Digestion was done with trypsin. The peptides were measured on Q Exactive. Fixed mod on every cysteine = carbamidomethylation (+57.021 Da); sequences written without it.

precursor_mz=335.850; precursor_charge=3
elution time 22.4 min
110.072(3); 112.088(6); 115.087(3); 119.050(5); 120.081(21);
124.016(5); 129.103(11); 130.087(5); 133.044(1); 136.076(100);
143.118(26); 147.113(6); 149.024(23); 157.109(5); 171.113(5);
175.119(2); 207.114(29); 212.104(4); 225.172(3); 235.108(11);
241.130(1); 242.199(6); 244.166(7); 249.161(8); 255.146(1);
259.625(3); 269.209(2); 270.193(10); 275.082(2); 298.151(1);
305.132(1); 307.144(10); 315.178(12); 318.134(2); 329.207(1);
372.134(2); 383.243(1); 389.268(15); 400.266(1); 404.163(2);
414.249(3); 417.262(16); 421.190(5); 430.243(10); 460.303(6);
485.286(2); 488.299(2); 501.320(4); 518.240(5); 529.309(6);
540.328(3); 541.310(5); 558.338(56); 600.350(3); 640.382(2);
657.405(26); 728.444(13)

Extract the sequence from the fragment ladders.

From precursor m/z 335.850 and charge 3+, the neutral mass comes to 1004.528 Da.

Reading from the C-terminal end, the y series starts at water plus a proton (19.018):
y1 147.113: +128.095 = K
y2 307.144: +160.031 = C(+57.02)
y3 421.190: +114.046 = N
y4 518.240: +97.050 = P
From the final y ion to the whole peptide (MH+): 487.30 = a gap, left open

b ions, from the N-terminus, starting at a proton (1.007):
b2 270.193: +269.186 = a gap that could be L/I + R
b3 417.262: +147.069 = F
b4 488.299: +71.037 = A

Sequence with mass gaps: [gap 269.186]FAPNCK.

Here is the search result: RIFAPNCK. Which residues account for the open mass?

269.186 Da is RI, whose residues add up to 269.185.
Total: 1004.523 Da calculated, 1004.528 Da from the precursor.

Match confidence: confident, 99%
Ions assigned: 147.113 y1; 307.144 y2; 421.190 y3; 518.240 y4; 259.625 y4^2+; 270.193 b2; 417.262 b3; 488.299 b4; 129.103 y1-H2O; 130.087 y1-NH3; 404.163 y3-NH3; 242.199 a2; 389.268 a3; 460.303 a4; 112.088 imm R-NH3; 120.081 imm F; 133.044 imm C(cam)
Looks chimeric with: IYAVGTRPK, charge 3, m/z 335.54; its peaks: 244.166 y2; 400.266 y3; 558.338 y5; 657.405 y6; 728.444 y7